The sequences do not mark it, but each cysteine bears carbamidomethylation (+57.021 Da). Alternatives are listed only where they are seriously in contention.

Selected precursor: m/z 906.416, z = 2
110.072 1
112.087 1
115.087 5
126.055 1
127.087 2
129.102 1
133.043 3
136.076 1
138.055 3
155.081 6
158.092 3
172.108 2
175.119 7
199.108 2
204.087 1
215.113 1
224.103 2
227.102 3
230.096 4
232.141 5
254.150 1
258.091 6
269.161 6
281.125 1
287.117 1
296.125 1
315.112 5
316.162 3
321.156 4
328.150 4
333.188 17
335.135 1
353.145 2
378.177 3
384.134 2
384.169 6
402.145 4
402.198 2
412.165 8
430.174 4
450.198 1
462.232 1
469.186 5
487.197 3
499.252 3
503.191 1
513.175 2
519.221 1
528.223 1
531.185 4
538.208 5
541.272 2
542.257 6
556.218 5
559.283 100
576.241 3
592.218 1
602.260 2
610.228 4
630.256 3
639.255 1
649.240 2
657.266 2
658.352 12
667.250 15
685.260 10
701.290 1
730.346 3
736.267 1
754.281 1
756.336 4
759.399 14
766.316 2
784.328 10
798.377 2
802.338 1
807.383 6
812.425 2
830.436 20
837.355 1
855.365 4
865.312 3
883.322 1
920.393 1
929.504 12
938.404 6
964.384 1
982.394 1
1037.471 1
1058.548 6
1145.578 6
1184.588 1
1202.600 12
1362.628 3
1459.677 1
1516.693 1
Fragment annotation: 175.12 y1 +R | 232.14 y2 +G | 333.19 y3 +T | 462.23 y4 +E | 559.28 y5 +P | 658.35 y6 +V | 759.40 y7 +T | 830.44 y8 +A | 929.50 y9 +V | 1058.55 y10 +E | 1145.58 y11 +S | 1202.60 y12 +G | 1362.63 y13 +C | 1459.68 y14 +P | 730.35 y14^2+ | 1516.69 y15 +G | 807.38 y16^2+ +P | 296.13 b3 +[Gln->pyro-Glu]-QSP | 353.15 b4 +G | 450.20 b5 +P | 610.23 b6 +C | 667.25 b7 +G | 754.28 b8 +S | 883.32 b9 +E | 982.39 b10 +V | 158.09 y1-NH3 | 215.11 y2-NH3 | 316.16 y3-NH3 | 541.27 y5-H2O | 542.26 y5-NH3 | 812.43 y8-H2O | 1184.59 y12-H2O | 798.38 y16-H2O^2+ | 335.14 b4-H2O | 592.22 b6-H2O | 649.24 b7-H2O | 736.27 b8-H2O | 865.31 b9-H2O | 964.38 b10-H2O | 639.26 a7 | 127.09 int. PG-CO | 155.08 int. PG | 199.11 int. PE-CO | 227.10 int. PE | 230.10 int. PC-CO | 258.09 int. PC | 315.11 int. GPC | 328.15 int. PET | 402.15 int. PCGS | 412.17 int. PGPC | 469.19 int. PGPCG | 531.19 int. PCGSE | 556.22 int. PGPCGS | 630.26 int. PCGSEV | 112.09 R-NH3 immonium | 133.04 C(cam) immonium
Best candidate: [Gln->pyro-Glu]-QSPGPCGSEVATVPETGR
Reliability: 99%
Lower-ranked matches: none found
Theoretical neutral mass: 1810.8156 Da | Explained intensity: 76% | Cleavages seen: 16 of 17 | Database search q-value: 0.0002

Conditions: In terms of species, the sample is from Rattus norvegicus. The sample: method: nanoLC-MS/MS, data-dependent acquisition, label-free. The enzyme used for digestion was trypsin.